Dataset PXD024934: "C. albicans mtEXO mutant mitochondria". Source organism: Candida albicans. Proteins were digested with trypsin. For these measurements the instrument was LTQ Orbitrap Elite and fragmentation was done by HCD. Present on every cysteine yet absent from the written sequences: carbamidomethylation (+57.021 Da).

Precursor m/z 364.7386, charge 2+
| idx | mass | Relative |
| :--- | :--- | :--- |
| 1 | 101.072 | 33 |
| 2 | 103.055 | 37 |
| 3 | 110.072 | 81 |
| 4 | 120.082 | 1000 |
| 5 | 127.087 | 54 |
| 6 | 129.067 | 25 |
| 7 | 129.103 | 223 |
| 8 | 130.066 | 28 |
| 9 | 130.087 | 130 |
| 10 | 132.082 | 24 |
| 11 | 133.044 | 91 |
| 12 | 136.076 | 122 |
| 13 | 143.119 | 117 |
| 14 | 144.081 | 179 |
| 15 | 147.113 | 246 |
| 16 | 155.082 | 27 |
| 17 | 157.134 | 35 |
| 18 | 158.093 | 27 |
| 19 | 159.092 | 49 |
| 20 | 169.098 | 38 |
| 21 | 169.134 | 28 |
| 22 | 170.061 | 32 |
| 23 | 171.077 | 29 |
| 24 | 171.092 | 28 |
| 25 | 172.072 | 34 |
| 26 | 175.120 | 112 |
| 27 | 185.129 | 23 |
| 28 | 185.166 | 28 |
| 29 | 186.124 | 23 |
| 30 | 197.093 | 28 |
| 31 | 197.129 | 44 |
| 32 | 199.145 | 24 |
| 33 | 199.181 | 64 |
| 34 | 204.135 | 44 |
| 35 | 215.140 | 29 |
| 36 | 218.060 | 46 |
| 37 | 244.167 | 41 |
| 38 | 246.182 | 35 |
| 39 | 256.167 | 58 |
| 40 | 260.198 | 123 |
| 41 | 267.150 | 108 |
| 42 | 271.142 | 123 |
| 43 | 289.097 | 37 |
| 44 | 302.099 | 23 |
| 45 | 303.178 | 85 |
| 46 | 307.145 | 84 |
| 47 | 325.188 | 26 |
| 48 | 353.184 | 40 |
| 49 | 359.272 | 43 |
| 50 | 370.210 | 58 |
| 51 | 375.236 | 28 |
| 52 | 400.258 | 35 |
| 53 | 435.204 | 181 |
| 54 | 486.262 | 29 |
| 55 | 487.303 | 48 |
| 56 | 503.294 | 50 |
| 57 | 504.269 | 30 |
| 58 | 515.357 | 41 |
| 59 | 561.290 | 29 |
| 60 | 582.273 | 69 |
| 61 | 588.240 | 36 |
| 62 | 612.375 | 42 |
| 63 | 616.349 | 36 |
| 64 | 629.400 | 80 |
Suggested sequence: VNGVVIK - confident, 99%
Formula: C33H61N9O9 | Intensity explained: 25% | Bonds covered: 6 of 6 | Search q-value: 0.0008 | Organism: Candida albicans | Precursor neutral mass: 727.463 Da | Residues whose order the peaks leave open: none
Peaks accounted for:
m/z 147.113: y1
m/z 129.103: y1-H2O
m/z 130.087: y1-NH3
m/z 271.142: b3
m/z 260.198: y2
m/z 629.400: y6
m/z 370.210: b4
m/z 256.167: internal GVV
m/z 612.375: y6-NH3
m/z 515.357: y5
m/z 353.184: b4-NH3
m/z 197.093: b2-NH3
m/z 186.124: a2